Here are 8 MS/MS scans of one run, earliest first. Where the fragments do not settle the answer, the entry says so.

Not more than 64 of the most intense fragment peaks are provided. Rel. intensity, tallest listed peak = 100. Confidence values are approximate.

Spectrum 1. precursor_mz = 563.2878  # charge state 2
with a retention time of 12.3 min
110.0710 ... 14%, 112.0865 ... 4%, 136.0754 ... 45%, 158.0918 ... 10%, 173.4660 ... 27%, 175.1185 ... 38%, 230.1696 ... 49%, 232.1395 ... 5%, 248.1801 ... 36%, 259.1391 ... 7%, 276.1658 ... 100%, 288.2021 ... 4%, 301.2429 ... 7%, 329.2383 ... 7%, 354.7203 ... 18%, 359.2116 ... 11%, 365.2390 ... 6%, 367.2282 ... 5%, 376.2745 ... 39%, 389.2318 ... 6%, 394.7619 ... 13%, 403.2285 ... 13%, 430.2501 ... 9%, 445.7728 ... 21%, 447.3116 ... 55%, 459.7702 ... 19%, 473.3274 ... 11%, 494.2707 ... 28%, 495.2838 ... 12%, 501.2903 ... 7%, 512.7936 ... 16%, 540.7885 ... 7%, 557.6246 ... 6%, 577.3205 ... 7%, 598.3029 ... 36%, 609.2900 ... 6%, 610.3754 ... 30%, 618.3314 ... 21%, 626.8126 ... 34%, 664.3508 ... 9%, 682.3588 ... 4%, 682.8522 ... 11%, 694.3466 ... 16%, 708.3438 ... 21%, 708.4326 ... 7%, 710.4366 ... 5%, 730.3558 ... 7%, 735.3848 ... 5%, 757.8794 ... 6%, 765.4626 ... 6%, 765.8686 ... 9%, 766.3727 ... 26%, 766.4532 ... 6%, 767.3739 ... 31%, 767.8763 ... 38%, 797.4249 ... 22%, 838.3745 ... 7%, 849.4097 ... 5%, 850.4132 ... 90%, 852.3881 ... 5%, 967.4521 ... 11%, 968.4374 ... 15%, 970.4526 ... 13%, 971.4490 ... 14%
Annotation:
* 175.1185 = y(1)
* 276.1658 = y(2)
* 767.3739 = y(7)
* 359.2116 = b(1)
* 430.2501 = b(2)
* 577.3205 = b(3)
* 664.3508 = b(4)
* 735.3848 = b(5)
* 850.4132 = b(6)
* 158.0918 = y(1)-NH3
* 259.1391 = y(2)-NH3
* 112.0865 = imm R-NH3
* 230.1696 = intact tag
What it could be:
1) (tmt)-EAFSADTR 0.95
Intensity explained: 31%; Bond coverage: 7 of 7; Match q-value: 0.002

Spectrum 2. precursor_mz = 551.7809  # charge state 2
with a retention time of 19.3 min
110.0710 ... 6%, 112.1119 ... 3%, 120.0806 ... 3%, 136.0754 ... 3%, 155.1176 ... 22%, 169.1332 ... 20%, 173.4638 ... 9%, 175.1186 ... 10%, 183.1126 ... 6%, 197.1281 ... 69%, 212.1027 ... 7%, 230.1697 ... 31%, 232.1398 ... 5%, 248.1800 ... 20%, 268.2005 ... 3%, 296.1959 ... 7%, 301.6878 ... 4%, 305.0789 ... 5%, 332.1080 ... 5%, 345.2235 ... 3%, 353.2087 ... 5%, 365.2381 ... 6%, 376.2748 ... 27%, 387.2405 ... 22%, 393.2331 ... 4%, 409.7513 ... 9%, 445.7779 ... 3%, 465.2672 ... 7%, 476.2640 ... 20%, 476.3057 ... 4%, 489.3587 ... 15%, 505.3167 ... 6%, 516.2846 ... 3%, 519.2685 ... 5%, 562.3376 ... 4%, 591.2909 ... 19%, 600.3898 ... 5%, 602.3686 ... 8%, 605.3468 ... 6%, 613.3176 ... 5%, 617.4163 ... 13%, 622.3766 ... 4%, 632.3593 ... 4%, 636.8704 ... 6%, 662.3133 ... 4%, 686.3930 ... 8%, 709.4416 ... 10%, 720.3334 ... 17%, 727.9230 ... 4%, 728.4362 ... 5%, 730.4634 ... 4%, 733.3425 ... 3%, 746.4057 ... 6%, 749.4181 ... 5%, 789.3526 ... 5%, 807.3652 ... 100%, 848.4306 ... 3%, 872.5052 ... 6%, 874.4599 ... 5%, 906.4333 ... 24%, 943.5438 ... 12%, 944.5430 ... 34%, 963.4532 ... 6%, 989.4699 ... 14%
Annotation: no ion series assigned
What it could be: unknown

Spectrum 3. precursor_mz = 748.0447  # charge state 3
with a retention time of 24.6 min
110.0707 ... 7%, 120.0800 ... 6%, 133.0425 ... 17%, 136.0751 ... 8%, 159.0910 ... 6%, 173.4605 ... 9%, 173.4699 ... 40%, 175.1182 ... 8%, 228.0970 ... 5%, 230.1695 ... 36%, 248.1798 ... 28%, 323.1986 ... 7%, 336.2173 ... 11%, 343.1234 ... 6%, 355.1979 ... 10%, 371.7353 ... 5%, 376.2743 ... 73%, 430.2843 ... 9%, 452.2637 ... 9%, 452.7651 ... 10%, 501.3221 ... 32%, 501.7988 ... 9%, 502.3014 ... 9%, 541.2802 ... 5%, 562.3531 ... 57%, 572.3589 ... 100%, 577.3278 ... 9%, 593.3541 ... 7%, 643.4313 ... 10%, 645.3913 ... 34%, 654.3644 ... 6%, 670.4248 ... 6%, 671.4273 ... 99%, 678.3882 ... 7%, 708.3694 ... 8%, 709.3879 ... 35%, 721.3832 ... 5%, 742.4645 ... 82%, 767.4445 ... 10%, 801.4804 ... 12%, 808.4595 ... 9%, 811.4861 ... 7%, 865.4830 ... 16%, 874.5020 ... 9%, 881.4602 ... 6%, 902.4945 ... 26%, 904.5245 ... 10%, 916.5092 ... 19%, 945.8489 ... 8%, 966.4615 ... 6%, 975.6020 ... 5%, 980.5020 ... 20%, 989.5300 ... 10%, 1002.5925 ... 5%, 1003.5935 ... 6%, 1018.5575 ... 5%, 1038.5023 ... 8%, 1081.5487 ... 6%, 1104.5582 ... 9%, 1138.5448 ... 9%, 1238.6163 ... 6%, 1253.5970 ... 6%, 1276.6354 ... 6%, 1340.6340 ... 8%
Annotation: no ion series assigned
What it could be: unidentified

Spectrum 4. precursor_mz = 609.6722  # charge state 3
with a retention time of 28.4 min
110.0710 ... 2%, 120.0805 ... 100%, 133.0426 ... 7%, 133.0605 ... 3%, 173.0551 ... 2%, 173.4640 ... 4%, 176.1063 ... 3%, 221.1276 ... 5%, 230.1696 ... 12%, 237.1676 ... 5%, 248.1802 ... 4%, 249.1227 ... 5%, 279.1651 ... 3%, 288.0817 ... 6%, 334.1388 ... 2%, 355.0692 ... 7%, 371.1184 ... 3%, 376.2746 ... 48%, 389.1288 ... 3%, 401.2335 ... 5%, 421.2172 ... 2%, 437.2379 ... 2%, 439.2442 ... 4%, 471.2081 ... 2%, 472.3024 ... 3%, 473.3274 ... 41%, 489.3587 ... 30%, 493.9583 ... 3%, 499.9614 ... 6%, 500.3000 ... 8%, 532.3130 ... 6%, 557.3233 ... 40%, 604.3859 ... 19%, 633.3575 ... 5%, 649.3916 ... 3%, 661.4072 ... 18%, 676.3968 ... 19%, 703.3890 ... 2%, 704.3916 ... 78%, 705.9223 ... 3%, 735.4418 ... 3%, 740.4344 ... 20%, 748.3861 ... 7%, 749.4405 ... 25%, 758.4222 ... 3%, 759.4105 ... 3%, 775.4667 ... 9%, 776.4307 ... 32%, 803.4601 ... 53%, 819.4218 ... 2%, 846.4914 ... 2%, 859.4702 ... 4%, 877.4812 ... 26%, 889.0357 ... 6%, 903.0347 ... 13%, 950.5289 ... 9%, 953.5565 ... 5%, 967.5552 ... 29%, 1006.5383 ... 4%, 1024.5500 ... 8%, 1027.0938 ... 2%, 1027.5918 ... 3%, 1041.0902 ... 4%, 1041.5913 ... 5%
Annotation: no ion series assigned
What it could be: none found

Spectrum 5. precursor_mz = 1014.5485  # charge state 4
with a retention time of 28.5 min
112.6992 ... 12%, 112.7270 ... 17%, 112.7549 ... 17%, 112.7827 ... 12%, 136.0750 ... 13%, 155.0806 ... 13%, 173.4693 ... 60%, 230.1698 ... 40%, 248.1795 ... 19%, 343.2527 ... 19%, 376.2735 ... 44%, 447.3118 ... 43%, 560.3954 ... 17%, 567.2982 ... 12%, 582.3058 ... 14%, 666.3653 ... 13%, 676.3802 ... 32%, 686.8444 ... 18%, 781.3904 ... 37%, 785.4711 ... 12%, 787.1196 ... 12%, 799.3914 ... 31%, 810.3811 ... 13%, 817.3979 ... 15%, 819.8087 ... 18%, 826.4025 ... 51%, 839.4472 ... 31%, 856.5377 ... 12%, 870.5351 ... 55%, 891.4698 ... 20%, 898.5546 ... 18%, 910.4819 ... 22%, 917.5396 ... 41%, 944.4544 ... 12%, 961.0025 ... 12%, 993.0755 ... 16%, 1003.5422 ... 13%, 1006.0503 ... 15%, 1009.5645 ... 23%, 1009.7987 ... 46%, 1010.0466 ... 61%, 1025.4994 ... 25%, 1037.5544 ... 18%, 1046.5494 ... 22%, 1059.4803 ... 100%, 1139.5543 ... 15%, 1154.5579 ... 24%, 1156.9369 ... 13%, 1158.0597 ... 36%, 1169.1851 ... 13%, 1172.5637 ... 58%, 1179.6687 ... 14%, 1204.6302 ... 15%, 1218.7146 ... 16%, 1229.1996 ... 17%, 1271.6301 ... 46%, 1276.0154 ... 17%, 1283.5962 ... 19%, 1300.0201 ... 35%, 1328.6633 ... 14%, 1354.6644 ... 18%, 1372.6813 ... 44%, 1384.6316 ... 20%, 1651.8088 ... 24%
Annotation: no ion series assigned
What it could be: not identified

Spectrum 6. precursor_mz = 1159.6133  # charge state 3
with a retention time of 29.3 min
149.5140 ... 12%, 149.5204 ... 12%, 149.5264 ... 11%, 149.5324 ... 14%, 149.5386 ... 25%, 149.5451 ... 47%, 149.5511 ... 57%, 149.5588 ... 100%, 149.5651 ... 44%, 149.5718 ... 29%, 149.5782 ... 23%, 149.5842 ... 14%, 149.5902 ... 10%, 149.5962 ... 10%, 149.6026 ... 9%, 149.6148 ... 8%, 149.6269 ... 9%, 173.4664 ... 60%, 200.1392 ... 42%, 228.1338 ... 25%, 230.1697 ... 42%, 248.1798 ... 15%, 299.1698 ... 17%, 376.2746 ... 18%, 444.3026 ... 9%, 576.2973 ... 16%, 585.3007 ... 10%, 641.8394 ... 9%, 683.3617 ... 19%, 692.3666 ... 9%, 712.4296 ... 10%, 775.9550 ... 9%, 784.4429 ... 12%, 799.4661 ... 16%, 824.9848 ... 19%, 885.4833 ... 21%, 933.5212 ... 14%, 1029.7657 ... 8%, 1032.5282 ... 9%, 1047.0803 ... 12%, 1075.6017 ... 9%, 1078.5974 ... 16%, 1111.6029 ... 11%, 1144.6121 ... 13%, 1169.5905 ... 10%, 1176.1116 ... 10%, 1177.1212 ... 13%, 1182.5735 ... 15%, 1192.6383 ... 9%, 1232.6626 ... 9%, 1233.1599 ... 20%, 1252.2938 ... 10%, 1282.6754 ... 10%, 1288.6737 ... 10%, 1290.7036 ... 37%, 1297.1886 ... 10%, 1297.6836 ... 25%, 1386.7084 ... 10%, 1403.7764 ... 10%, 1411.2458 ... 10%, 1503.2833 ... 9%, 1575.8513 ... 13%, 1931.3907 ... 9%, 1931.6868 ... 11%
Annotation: no ion series assigned
What it could be: no reliable match

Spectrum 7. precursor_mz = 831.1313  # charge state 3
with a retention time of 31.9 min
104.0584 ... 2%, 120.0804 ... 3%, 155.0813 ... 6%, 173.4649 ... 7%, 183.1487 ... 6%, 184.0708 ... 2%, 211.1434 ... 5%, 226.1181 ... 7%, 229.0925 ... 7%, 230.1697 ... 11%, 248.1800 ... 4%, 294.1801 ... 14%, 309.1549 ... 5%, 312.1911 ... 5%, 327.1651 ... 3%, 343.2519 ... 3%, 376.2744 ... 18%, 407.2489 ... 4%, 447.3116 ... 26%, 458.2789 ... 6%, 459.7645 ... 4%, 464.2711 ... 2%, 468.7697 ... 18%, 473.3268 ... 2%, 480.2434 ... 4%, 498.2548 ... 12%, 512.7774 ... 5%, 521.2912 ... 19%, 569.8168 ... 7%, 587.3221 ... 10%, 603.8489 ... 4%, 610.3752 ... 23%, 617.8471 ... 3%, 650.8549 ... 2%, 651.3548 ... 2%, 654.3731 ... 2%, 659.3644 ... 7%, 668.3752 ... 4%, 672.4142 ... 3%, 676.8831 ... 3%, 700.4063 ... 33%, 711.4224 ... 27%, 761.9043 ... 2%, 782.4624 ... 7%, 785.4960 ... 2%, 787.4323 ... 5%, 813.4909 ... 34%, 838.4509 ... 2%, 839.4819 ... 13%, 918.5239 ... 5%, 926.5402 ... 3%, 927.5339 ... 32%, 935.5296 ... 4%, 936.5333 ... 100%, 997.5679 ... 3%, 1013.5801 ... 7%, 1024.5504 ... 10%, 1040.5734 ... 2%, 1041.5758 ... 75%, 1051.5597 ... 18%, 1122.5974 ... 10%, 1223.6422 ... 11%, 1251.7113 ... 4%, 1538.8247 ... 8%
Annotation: no ion series assigned
What it could be: no reliable match

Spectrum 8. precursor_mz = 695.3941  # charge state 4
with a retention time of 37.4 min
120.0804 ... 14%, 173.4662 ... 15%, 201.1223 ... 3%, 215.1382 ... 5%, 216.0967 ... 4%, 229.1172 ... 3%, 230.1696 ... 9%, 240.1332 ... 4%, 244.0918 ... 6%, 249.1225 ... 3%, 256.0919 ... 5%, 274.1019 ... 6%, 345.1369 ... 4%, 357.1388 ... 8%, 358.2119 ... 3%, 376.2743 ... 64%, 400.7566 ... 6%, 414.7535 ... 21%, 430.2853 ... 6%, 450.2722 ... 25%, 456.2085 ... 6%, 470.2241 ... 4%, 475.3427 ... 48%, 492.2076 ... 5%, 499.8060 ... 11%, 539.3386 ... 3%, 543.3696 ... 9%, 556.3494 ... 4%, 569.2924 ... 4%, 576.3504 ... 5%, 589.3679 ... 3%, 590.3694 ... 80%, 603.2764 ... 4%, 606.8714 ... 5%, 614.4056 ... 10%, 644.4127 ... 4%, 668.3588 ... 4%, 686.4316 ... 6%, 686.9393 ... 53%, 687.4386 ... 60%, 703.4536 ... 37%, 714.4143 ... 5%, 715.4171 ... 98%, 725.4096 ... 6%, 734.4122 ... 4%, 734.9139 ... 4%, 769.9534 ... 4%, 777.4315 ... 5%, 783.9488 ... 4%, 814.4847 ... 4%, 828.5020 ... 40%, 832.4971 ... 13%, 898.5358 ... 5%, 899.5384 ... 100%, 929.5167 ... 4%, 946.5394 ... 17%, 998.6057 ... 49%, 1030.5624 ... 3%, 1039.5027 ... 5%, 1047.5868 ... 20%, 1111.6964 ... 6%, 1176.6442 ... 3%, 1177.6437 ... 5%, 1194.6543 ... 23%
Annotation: no ion series assigned
What it could be: no confident match

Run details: Sample origin: Thermochaetoides thermophila. Sample conditions: strain: CGMCC 3.17990; material: mycelium; medium: CCM medium; time: 3 days growth; temperature: 30, 50 and 55 °C mixed in one TMT set; fraction: 4. Proteins were cut into peptides with trypsin. Mass spectrometer: Q Exactive Plus. Fragmentation method: HCD.